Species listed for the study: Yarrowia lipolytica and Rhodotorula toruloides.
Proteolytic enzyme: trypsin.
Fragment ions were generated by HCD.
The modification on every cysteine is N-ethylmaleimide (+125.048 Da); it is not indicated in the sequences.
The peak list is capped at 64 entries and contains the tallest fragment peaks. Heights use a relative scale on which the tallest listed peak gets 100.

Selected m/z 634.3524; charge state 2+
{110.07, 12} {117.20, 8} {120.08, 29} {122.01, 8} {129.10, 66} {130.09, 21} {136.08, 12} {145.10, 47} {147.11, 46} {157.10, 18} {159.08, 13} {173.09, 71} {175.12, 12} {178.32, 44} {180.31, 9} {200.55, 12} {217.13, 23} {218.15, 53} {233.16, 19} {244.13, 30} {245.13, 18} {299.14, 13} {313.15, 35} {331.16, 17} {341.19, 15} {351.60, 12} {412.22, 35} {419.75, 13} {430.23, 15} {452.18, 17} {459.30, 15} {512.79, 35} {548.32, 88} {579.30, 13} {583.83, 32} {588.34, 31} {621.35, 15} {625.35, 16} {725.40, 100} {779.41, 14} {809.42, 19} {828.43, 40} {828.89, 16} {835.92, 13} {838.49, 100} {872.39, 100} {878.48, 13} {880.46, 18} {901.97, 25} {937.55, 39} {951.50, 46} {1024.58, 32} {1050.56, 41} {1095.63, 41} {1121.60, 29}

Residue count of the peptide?
Peptide length = 13 residues.

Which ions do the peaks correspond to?
147.11 (y1 +K); 218.15 (y2 +A); 459.30 (y5 +AAV); 588.34 (y6 +E); 725.40 (y7 +H); 838.49 (y8 +L); 419.75 (y8++); 937.55 (y9 +V); 1024.58 (y10 +S); 512.79 (y10++); 1095.63 (y11 +A); 548.32 (y11++); 583.83 (y12++ +A); 173.09 (b2 +TA); 244.13 (b3 +A); 331.16 (b4 +S); 430.23 (b5 +V); 809.42 (b8 +LHE); 880.46 (b9 +A); 951.50 (b10 +A); 1050.56 (b11 +V); 1121.60 (b12 +A); 129.10 (y1-H2O); 130.09 (y1-NH3); 313.15 (b4-H2O); 412.22 (b5-H2O); 145.10 (a2); 625.35 (precursor-H2O++); 159.08 (internal AS); 110.07 (immonium H)

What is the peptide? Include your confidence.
{"TAASVLHEAAVAK": "confident, 99%"}

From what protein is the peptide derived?
glycine dehydrogenase (aminomethyl-transferring) (RHTO0S_05e06458g, A0A061B115, Rhodotorula toruloides), residues 461 to 473; it is shared, with other genes numbering 3.